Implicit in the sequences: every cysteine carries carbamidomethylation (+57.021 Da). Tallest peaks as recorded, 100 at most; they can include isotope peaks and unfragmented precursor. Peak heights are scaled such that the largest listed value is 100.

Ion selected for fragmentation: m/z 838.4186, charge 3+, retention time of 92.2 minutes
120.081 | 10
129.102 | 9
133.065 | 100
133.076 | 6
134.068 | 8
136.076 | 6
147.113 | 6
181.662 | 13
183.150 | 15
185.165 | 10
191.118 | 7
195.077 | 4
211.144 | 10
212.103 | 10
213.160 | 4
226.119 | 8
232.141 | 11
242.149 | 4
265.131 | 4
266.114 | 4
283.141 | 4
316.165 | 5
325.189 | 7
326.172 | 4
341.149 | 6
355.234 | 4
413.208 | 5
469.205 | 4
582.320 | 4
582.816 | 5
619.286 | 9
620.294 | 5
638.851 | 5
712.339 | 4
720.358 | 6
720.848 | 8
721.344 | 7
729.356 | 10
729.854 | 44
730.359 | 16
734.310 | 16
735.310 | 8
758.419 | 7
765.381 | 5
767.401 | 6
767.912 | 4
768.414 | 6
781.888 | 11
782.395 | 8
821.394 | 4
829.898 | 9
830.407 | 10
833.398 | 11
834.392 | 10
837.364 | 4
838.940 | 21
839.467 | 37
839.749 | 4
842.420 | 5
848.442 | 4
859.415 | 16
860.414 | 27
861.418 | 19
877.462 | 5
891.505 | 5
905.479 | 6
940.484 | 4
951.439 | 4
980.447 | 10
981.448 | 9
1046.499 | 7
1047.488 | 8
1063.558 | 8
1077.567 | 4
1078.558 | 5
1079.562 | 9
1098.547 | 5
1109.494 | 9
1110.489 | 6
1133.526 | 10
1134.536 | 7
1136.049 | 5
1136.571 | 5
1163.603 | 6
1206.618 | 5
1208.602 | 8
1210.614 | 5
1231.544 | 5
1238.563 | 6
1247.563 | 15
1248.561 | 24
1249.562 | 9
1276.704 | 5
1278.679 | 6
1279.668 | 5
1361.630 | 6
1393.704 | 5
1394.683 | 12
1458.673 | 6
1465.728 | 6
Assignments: 232.141: y2 +GR | 619.286: y7 | 734.310: y8 +D | 980.447: y10 +FV | 1109.494: y11 +E | 891.505: b9 | 1163.603: b12 +SGQ | 582.320: b12^2 | 1276.704: b13 +I | 638.851: b13^2 | 767.401: b15^2 +QE | 1098.547: y22-NH3^2 | 226.119: b2-H2O | 283.141: b3-H2O | 120.081: immonium F | 620.294: y7 M+1 | 735.310: y8 M+1 | 981.448: y10 M+1 | 1110.489: y11 M+1
Call: DKGVALAHVSGQIQEFVDSGAGN[Deamidated]GR
Reliability: 0.80
Other possibilities: something unlisted (confidence 0.20)

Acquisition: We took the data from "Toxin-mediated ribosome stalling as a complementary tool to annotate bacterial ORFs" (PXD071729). The sample material stems from Mycobacterium tuberculosis H37Rv. The proteins underwent trypsin digestion. The measurements were made on Orbitrap Eclipse.